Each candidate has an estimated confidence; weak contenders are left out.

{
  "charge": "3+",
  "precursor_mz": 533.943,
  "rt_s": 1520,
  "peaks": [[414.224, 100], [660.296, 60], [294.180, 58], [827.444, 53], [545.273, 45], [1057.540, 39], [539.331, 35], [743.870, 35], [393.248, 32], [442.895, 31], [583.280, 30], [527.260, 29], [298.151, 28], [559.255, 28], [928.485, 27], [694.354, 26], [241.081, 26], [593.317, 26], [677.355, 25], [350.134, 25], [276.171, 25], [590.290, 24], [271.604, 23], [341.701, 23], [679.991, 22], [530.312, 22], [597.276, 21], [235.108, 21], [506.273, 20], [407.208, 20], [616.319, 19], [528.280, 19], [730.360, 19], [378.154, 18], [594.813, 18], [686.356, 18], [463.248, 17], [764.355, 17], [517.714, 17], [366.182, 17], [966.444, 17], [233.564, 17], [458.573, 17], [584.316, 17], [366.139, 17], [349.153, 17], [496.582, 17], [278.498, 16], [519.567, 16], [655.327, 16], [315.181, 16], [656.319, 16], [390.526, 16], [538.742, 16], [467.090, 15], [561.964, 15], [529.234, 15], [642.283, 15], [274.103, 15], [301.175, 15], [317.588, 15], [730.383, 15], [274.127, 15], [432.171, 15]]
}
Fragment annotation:
294.180,y2+
393.248,y3+
530.312,y4+
301.175,y5++
730.383,y6+
827.444,y7+
414.224,y7++
928.485,y8+
1057.540,y9+
593.317,y10++
686.356,y11++
743.870,y12++
276.171,y2-H2O+
584.316,y5-NH3+
677.355,y11-H2O++
545.273,int WKET
Matches:
* IDWKETPEAHVFK, almost certain
Modifications: none | Chemical formula: C75H110N18O21 | Calculated monoisotopic mass: 1598.8093 Da | Intensity explained: 36% | Cleavages seen: 11 of 12 | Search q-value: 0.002 | Observed mass: 1598.807 Da

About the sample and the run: Instrument: timsTOF Pro.